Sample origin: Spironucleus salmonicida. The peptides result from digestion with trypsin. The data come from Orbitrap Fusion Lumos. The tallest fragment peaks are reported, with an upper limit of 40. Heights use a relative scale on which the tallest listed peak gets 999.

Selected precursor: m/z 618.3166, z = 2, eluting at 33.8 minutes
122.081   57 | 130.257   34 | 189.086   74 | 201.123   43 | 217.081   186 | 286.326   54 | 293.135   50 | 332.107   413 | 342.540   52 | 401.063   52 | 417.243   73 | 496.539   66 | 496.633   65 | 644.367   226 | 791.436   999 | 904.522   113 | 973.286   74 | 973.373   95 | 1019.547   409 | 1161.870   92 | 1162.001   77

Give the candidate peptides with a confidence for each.
1. SEDIFNLLER, very high, 99%

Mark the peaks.
- y3 +LER, 417.243
- y5 +NL, 644.367
- y6 +F, 791.436
- y7 +I, 904.522
- y8 +D, 1019.547
- b2 +SE, 217.081
- b3 +D, 332.107
- a2, 189.086

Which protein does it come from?
Uncharacterized protein (SS50377_27716, A0A9P8RW77), residues 1142 to 1151; number of other genes with the same peptide: 2.

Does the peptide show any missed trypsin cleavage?
Zero missed sites.